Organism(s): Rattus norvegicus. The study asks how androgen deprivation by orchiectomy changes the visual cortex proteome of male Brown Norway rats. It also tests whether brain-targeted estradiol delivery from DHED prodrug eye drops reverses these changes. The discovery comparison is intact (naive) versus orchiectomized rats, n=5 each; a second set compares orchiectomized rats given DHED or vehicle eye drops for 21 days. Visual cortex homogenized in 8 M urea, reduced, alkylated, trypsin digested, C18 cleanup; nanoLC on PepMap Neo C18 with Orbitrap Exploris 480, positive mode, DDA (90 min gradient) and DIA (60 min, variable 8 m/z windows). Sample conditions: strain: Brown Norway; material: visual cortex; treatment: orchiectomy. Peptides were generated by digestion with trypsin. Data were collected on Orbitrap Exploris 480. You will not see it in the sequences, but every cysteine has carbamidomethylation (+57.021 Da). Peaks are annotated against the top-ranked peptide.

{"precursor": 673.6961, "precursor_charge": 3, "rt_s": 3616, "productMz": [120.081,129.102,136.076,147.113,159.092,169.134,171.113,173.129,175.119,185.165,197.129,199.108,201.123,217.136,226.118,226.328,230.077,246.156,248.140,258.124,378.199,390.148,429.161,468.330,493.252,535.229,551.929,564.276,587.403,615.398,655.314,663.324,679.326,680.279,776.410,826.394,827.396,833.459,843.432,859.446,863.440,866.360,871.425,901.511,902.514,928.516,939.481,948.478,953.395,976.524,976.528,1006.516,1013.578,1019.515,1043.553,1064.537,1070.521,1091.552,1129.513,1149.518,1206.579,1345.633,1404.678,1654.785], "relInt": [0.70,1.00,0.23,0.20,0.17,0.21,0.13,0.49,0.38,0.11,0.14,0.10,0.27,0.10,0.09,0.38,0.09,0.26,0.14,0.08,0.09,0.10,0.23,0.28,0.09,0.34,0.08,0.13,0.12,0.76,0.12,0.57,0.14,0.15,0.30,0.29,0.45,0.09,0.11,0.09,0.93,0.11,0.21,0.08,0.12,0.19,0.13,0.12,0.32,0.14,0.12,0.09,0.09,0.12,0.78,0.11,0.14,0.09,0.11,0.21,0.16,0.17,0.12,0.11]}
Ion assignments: y1 at 175.119 | y2 at 246.156 | y4 at 535.229 | y5 at 663.324 | y6 at 776.410 | y7 at 863.440 | y8 at 976.524 | y9 at 1091.552 | y10 at 1206.579 | y12 at 1404.678 | b4 at 468.330 | b5 at 615.398 | b9 at 1043.553 | a5 at 587.403 | int PT-CO at 171.113 | int PT at 199.108 | int PTDD at 429.161 | F immonium at 120.081
Proposed peptide: RLVVFPTDDISLKCEAR 99%
Modifications: only the fixed ones | Intensity explained: 44% | Cleavages seen: 11 of 16 | Organism: Rattus norvegicus
Likely also present: SIQADGLVWGSSK, charge 2, m/z 674.35; its peaks: y1 at 147.113 | b2 at 201.123 | y4 at 378.199 | y5 at 564.276 | y9 at 948.478 | y10 at 1019.515